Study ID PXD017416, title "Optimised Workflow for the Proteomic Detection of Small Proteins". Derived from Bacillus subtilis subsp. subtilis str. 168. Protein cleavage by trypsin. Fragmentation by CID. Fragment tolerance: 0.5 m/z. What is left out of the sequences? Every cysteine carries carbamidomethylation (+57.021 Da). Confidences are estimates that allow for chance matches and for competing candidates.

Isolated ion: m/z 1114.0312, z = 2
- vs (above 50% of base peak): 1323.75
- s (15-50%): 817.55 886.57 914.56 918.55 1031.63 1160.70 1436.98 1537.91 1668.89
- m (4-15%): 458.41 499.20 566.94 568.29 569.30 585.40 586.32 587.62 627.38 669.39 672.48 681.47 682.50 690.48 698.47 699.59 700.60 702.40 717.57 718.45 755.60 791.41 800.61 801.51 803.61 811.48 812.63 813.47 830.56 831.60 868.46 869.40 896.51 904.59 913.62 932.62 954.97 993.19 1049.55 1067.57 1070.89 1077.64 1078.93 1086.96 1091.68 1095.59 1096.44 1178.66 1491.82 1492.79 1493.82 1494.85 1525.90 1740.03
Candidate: AGSSGQAMTIYELTDEDALVR
Estimated probability: 99%
Modifications: none
Elemental formula: C93H151N25O36S
Calculated monoisotopic mass: 2226.0474 Da
Precursor mass error: +0.2 ppm
Explained intensity: 52%
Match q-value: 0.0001
Protein's organism: Bacillus subtilis
Matched peaks: 458.41 (y4) | 672.48 (b8-H2O) | 690.48 (b8) | 702.40 (y6) | 791.41 (b9) | 800.61 (y7-NH3) | 817.55 (y7) | 886.57 (b10-H2O) | 904.59 (b10) | 918.55 (y8) | 1031.63 (y9) | 1049.55 (b11-H2O) | 1067.57 (b11) | 1160.70 (y10) | 1178.66 (b12-H2O) | 1323.75 (y11) | 1436.98 (y12) | 1525.90 (b15) | 1537.91 (y13) | 1668.89 (y14) | 1740.03 (y15)